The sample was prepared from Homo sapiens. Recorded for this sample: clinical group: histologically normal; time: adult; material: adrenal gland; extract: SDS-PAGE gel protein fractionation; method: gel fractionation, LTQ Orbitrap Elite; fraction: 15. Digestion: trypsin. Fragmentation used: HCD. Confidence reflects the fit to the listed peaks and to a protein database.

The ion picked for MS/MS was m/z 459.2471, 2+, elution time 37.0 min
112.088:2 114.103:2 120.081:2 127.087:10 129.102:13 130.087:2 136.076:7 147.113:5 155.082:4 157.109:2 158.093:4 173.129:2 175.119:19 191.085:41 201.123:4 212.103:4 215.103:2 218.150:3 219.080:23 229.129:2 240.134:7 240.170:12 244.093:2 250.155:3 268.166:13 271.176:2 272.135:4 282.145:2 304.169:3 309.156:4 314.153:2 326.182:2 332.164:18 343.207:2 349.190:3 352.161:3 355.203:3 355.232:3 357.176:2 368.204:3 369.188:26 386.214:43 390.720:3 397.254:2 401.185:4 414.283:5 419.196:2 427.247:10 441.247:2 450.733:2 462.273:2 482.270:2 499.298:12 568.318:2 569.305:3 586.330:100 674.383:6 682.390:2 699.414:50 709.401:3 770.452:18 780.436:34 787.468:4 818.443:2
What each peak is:
175.119,y_1 +R
386.214,y_3 +PN
499.298,y_4 +I
250.155,y_4++
586.330,y_5 +S
699.414,y_6 +I
770.452,y_7 +A
219.080,b_2 +M[+15.9949]A
332.164,b_3 +I
419.196,b_4 +S
157.109,y_1-H2O
158.093,y_1-NH3
272.135,y_2-NH3
368.204,y_3-H2O
369.188,y_3-NH3
482.270,y_4-NH3
568.318,y_5-H2O
569.305,y_5-NH3
682.390,y_6-NH3
155.082,b_2-CH4SO
268.166,b_3-CH4SO
314.153,b_3-H2O
401.185,b_4-H2O
191.085,a_2
304.169,a_3
427.247,precursor-CH4SO++
450.733,precursor-NH3++
173.129,internal IS-CO
201.123,internal IS
212.103,internal PN
112.088,Imm-R-NH3
Sequences that fit:
1. M[+15.9949]AISIPNR, probability 0.99
Mods: oxidation on M1 | Chemical formula: C38H68N12O12S | Theoretical neutral mass: 916.4800 Da | Precursor mass error: -0.4 ppm | Matched intensity: 73% | Protein: Metalloreductase STEAP4 (STEAP4, Q687X5) | Protein positions: 238-245 | Organism: Homo sapiens | Residues whose order the peaks leave open: P6-N7